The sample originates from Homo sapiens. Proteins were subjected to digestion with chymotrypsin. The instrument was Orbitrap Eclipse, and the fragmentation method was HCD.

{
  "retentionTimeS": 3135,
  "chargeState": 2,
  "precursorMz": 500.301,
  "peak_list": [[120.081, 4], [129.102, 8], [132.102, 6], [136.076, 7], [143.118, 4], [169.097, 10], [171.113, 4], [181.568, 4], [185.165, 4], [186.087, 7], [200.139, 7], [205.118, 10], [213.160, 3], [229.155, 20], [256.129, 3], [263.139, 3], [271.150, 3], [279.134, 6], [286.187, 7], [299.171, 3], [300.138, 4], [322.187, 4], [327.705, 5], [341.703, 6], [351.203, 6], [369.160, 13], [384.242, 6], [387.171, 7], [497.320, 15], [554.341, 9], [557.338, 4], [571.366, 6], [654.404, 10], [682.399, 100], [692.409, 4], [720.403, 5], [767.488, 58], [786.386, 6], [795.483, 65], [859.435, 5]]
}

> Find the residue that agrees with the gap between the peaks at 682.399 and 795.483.
The two peaks differ by 113.084; this matches leucine or isoleucine (L/I), residue mass 113.084.

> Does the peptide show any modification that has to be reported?
No.

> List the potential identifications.
NRLIGQIVS
Certainty: 0.99

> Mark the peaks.
682.40 -> b(6), 795.48 -> b(7), 767.49 -> a(7), 497.32 -> b(4), 205.12 -> y(2), 654.40 -> a(6), 554.34 -> b(5), 186.09 -> internal GQ, 341.70 -> b(6)^2, 171.11 -> internal IG, 143.12 -> internal IG-28, 185.17 -> internal IV-28, 271.15 -> b(2), 299.17 -> internal IGQ, 213.16 -> internal IV

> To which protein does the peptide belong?
Tubulin alpha-1A chain (TUBA1A, Q71U36), residues 228 to 236 (shared; other genes: 2).

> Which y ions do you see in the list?
y2.

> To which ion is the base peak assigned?
The ion at m/z 682.399 is b(6), corresponding to the first 6 residues (NRLIGQ), charge 1+.